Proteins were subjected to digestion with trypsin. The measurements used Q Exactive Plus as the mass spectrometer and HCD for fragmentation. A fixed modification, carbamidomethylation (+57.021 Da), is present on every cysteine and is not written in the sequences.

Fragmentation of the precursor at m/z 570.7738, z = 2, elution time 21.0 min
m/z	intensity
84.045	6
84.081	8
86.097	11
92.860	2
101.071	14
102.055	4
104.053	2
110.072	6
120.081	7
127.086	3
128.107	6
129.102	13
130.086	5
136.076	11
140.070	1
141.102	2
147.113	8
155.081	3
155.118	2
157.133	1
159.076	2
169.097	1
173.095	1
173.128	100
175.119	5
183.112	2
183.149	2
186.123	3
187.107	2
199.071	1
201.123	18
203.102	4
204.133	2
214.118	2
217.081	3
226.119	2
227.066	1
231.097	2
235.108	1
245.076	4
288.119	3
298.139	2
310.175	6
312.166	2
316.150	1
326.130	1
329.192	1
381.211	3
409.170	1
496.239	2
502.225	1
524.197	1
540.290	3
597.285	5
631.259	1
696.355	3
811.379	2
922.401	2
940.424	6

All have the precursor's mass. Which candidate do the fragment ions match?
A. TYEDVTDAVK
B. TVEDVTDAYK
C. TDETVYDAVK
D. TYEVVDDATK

TVEDVTDAYK, option B.

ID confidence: confident
Annotated peaks: y1 = 147.113, y2 = 310.175, y3 = 381.211, y4 = 496.239, y5 = 597.285, y6 = 696.355, y7 = 811.379, y8 = 940.424, b2 = 201.123, y1-H2O = 129.102, y1-NH3 = 130.086, b2-H2O = 183.112, a2 = 173.128, int. TD-H2O = 199.071, int. TD = 217.081, int. ED-H2O = 227.066, int. AY = 235.108, int. ED = 245.076, int. TDA = 288.119, int. DVT-H2O = 298.139, int. DVT = 316.150, immonium E-H2O = 84.045, immonium K-NH3 = 84.081, immonium E = 102.055, immonium Y = 136.076